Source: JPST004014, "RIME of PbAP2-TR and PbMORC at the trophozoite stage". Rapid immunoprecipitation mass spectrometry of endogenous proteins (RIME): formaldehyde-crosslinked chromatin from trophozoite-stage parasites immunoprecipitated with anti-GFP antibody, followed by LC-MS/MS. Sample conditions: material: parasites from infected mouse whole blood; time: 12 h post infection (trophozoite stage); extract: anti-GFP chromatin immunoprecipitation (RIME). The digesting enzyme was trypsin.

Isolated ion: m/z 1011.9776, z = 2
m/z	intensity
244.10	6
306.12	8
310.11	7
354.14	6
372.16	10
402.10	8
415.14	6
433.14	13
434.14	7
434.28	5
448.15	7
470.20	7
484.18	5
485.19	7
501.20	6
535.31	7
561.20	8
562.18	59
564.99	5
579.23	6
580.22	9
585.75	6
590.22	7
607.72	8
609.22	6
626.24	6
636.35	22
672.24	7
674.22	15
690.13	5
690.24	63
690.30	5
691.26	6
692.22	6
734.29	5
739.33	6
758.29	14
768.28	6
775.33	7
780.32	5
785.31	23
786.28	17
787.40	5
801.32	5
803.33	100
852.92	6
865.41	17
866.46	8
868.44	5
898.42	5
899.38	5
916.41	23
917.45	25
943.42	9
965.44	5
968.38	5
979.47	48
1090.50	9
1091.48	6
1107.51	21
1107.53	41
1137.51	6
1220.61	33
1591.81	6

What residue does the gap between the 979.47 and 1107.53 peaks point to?
Difference 128.06, in line with glutamine (Q) (residue mass 128.06).

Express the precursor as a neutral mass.
It is 2021.941 Da, since (m/z − 1.00728) × 2 gives that value.

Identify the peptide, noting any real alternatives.
(ac)-M(ox)ENEQIIQNNDTTTSVK 0.99

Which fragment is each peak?
433.14 = b(3)+; 535.31 = y(5)+; 562.18 = b(4)+; 626.24 = b(5)-CH4SO+; 636.35 = y(6)+; 672.24 = b(5)-H2O+; 690.24 = b(5)+; 739.33 = b(6)-CH4SO+; 775.33 = a(6)+; 785.31 = b(6)-H2O+; 786.28 = b(6)-NH3+; 787.40 = y(14)-NH3++; 803.33 = b(6)+; 852.92 = y(15)++; 865.41 = y(8)+; 899.38 = b(7)-NH3+; 916.41 = b(7)+; 917.45 = y(16)++; 979.47 = y(9)+; 1090.50 = y(10)-NH3+; 1107.53 = y(10)+; 1220.61 = y(11)+

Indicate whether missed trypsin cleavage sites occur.
No missed sites.

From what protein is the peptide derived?
60S ribosomal protein L35ae, putative (PBK173_000186900, A0A0Y9WHX1), residues 1 to 17.

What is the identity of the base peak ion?
m/z 803.33: b(6)+, the first 6 residues (MENEQI), charge 1+.